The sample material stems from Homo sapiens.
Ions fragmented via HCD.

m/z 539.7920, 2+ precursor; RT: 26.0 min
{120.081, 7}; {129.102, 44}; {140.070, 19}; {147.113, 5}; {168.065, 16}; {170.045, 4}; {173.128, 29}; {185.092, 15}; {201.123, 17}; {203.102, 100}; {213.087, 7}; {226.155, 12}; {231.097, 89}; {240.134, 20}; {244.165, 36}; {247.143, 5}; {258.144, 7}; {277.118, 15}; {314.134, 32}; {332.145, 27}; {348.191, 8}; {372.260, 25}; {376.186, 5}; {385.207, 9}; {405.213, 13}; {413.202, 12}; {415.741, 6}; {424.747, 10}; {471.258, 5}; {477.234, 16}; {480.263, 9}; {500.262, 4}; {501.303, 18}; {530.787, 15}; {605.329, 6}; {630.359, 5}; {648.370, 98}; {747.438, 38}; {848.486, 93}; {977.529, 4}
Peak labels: y1 +K (147.113) | y2 +P (244.165) | y3 +K (372.260) | y4 +E (501.303) | y5 +F (648.370) | y6 +V (747.438) | y7 +T (848.486) | y7++ (424.747) | y8 +E (977.529) | b2 +TE (231.097) | b3 +T (332.145) | y1-H2O (129.102) | y2-H2O (226.155) | y5-H2O (630.359) | y7-H2O++ (415.741) | y8-H2O++ (480.263) | b2-H2O (213.087) | b3-H2O (314.134) | b4-H2O (413.202) | a2 (203.102) | prec-H2O++ (530.787) | internal-TV-CO (173.128) | internal-TV (201.123) | internal-EK-H2O (240.134) | internal-VF (247.143) | internal-EK (258.144) | internal-FE (277.118) | internal-TVF (348.191) | internal-VFE (376.186) | internal-FEK (405.213) | internal-ETVF (477.234) | immonium F (120.081)
Shortlist:
1) TETVFEKPK | confident, 99%
Intensity explained: 91% | Backbone bonds with an ion: 8 of 8 | Protein: Musculoskeletal embryonic nuclear protein 1 (MUSTN1, Q8IVN3) | Protein positions: 65-73 | Neutral mass: 1077.569 Da